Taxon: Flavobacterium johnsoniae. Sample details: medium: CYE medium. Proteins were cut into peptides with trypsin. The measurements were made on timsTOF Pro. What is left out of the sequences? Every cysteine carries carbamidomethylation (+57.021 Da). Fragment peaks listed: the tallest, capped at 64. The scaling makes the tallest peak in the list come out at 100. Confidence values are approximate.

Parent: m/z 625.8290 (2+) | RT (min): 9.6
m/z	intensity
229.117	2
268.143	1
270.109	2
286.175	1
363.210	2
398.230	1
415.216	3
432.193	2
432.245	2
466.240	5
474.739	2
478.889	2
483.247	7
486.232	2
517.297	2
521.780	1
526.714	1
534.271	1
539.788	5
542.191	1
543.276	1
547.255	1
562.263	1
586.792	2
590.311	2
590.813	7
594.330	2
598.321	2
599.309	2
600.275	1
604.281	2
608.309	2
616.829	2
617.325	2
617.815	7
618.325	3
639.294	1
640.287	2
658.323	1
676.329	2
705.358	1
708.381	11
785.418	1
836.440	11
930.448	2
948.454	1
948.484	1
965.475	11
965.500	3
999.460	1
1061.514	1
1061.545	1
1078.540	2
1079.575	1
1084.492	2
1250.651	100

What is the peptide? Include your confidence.
ATLEQNKYQR
Estimated confidence: 99%

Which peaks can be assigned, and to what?
286.175 (b3), 415.216 (b4), 466.240 (y3), 474.739 (b8^2), 483.247 (y7^2), 534.271 (internal QNKY), 539.788 (y8^2), 543.276 (b5), 590.311 (y9^2), 594.330 (y4), 616.829 (parent-H2O^2), 617.325 (parent-NH3^2), 640.287 (b6-NH3), 708.381 (y5), 785.418 (b7), 836.440 (y6), 948.454 (y7-NH3), 948.484 (b8), 965.475 (y7), 1061.545 (y8-NH3), 1250.651 (parent)

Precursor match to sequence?
The computed m/z is 625.8280; the error is therefore +1.6 ppm.

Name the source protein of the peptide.
DUF4407 domain-containing protein (BKM63_07820, A0A1J7BVQ9), residues 306 to 315; number of other genes with the same peptide: 1.

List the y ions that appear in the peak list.
y3, y4, y5, y6, y7, y8 and y9.